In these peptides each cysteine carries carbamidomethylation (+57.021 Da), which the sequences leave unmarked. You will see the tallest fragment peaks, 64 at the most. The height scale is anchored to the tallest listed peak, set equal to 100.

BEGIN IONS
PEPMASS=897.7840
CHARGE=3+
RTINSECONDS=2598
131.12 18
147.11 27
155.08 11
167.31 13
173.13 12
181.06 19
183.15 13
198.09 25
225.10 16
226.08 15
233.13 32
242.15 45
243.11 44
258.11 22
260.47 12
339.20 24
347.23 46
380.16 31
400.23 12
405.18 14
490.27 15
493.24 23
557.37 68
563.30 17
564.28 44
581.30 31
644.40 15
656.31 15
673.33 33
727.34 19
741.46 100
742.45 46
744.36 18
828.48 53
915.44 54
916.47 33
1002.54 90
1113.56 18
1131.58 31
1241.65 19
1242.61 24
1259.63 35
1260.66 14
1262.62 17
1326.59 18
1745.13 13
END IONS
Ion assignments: 147.11 [y1], 155.08 [int(PG)], 225.10 [b2-H2O], 226.08 [b2-NH3], 242.15 [int(IQ)], 243.11 [b2], 258.11 [int(QE)], 339.20 [int(PGLA)], 347.23 [y3], 380.16 [b4-NH3], 405.18 [int(PYSG)], 493.24 [b5-NH3], 557.37 [y5], 563.30 [b6-H2O], 564.28 [b6-NH3], 581.30 [b6], 644.40 [y6], 727.34 [b7-NH3], 741.46 [y7], 744.36 [b7], 828.48 [y8], 915.44 [b9], 1002.54 [y10], 1113.56 [y11-H2O], 1131.58 [y11], 1241.65 [y12-H2O], 1242.61 [y12-NH3], 1259.63 [y12]
Putative peptide: QNPGLAYGNPYSGIQESSSPSPLSIK - very strong, 99%
Mods: none
Error: +4.2 ppm
Intensity explained: 73%
Bonds covered: 13 of 25
Protein: Calcium-binding and coiled-coil domain-containing protein 2 (CALCOCO2, Q13137)
Residues: 370-395
Measured neutral mass: 2690.330 Da

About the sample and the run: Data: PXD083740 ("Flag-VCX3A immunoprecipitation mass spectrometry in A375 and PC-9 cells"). organism=Homo sapiens. Conditions of this sample: material: nuclear extract; genotype: doxycycline-inducible 3xFlag-VCX3A; extract: anti-Flag immunoprecipitate. Digestion: trypsin. Instrument: Q Exactive HF, HCD.